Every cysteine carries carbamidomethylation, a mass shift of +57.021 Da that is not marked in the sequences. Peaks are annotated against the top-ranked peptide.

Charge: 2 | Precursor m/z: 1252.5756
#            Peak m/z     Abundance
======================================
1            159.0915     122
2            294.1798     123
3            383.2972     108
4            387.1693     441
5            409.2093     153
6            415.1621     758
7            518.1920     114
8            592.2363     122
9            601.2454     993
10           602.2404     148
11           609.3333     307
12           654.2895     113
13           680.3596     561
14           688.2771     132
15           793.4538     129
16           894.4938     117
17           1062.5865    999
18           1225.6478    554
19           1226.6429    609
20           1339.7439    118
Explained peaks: 294.1798 y2 +FK | 409.2093 y3 +D | 609.3333 y5 +SI | 680.3596 y6 +A | 793.4538 y7 +I | 894.4938 y8 +T | 1062.5865 y10 +PA | 1225.6478 y11 +Y | 518.1920 internal WSED | 159.0915 imm. W | 1226.6429 y11 isotope
Candidate peptides:
1. CSAIWSEDGCIYPATIASIDFK [highly likely, 90%]
Mods: only the fixed ones | Formula: C111H166N26O36S2 | Monoisotopic mass: 2503.1399 Da | Share of listed intensity explained: 56% | Bond coverage: 8 of 21 | Protein match: Survival motor neuron protein (SMN1, Q16637) | Taxon: Homo sapiens | Observed mass: 2503.137 Da | Stretches of unproven order: C1-I11, P13-A14, S18-I19, F21-K22

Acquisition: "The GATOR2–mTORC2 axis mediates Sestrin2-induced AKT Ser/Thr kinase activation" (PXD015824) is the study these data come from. Sample: Homo sapiens. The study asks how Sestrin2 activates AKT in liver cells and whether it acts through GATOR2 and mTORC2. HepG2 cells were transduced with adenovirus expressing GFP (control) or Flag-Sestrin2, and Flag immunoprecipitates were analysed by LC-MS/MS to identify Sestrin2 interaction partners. Sample details: strain: HepG2; material: cell lysate; extract: anti-Flag pull-down; time: 24 h after adenovirus. The sample was digested using trypsin. Instrument: Orbitrap Fusion; fragmentation: HCD.